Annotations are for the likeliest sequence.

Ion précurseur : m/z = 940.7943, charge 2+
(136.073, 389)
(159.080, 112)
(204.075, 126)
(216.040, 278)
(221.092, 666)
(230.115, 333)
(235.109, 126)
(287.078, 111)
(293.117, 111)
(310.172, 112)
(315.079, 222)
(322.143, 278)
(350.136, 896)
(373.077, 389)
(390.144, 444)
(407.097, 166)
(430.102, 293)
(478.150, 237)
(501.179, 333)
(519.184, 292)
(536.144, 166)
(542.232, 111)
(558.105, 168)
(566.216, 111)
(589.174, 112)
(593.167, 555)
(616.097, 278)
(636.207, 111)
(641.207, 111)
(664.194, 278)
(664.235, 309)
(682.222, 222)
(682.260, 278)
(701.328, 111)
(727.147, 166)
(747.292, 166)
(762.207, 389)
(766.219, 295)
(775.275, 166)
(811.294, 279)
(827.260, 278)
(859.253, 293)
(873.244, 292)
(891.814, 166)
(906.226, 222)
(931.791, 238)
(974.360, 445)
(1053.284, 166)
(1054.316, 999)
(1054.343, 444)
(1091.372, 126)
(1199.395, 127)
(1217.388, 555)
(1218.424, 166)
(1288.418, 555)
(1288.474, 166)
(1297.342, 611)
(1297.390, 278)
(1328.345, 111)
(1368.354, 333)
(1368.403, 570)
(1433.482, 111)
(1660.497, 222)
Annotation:
390.14: y2 +Y[+79.9663]K
519.18: y3 +E
762.21: y4 +Y[+79.9663]
1054.32: y6 +YE
1217.39: y7 +Y
1288.42: y8 +A
766.22: y9++ +Y[+79.9663]
1660.50: y10 +E
859.25: y11++ +G
221.09: b2 +YG
350.14: b3 +E
593.17: b4 +Y[+79.9663]
664.19: b5 +A
827.26: b6 +Y
501.18: y3-H2O
873.24: y5-H2O
1199.40: y7-H2O
636.21: y8-NH3++
322.14: a3
891.81: parent-H3PO4++
931.79: parent-H2O++
235.11: internal-AY
373.08: internal-EY[+79.9663]
430.10: internal-GEY[+79.9663]
536.14: internal-YEY[+79.9663]
216.04: imm(Y(ph))
Suggested sequence: YGEY[+79.9663]AYYEY[+79.9663]EY[+79.9663]K (70%); or YGEY[+79.9663]AYY[+79.9663]EYEY[+79.9663]K (20%)
Measured neutral mass: 1879.574 Da

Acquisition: The biological source of the sample is Klebsiella pneumoniae. Experimental condition: extract: phosphopeptide enrichment. Protease: trypsin. Acquisition instrument: TripleTOF 5600.